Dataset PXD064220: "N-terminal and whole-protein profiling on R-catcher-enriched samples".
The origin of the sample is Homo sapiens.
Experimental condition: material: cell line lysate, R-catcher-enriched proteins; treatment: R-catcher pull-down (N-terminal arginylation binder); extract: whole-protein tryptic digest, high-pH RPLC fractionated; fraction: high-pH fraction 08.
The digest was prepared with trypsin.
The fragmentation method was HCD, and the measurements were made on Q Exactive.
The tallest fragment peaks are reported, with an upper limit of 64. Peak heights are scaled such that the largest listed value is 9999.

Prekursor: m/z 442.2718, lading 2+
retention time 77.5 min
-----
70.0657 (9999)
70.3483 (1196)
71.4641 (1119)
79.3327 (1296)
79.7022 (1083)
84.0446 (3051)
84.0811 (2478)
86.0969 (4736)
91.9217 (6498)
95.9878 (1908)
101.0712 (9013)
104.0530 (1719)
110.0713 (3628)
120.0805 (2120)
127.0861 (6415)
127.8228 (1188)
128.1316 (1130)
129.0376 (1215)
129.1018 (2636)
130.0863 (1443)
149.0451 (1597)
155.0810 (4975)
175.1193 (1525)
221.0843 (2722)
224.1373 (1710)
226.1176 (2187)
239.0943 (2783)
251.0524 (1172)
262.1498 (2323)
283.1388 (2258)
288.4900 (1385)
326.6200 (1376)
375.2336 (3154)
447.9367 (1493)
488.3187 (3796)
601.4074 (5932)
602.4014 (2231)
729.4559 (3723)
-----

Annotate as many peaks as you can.
y1: 175.1193
y2: 262.1498
y3: 375.2336
y4: 488.3187
y6: 729.4559
b2: 155.0810
a2: 127.0861
immonium P: 70.0657
immonium Q-NH3: 84.0446
immonium L/I: 86.0969
immonium Q: 101.0712

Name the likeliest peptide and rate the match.
  GPLQLLSR [0.90]

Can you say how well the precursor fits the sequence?
The error is +0.4 ppm relative to the theoretical m/z of 442.2716.